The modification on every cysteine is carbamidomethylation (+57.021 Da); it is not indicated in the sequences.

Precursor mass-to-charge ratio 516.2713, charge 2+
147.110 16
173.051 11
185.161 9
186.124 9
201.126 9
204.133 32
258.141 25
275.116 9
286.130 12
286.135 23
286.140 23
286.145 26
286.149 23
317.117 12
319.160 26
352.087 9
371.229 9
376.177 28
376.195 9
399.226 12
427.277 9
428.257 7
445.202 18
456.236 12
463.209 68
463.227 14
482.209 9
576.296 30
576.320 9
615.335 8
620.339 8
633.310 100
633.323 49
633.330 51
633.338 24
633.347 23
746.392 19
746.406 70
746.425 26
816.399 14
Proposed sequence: DGLLGISGN(deam)GK (high)
Molecular formula: C43H74N12O17
Explained intensity: 50%
Peaks accounted for: 147.110 (y1 +K) | 204.133 (y2 +G) | 319.160 (y3 +N(deam)) | 376.177 (y4 +G) | 463.209 (y5 +S) | 576.296 (y6 +I) | 633.323 (y7 +G) | 746.406 (y8 +L) | 173.051 (b2 +DG) | 286.140 (b3 +L) | 399.226 (b4 +L) | 456.236 (b5 +G) | 186.124 (y2-H2O) | 445.202 (y5-H2O) | 258.141 (a3) | 371.229 (a4) | 201.126 (int. IS)

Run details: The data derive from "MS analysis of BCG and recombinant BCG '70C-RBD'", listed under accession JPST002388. The study checks expression of a recombinant fusion protein (MPB70 C-terminal region with the SARS-CoV-2 spike receptor-binding domain) in Mycobacterium bovis BCG. Culture filtrate and cell lysate of parental BCG and recombinant BCG 70C-RBD were separated by SDS-PAGE, and bands near 40 and 60 kDa were analysed by LC-MS/MS. Sample conditions: organism: Mycobacterium bovis BCG; medium: Sauton medium; extract: SDS-PAGE gel band, in-gel trypsin digest. The digesting enzyme was trypsin. Note that the instrument was TripleTOF 5600.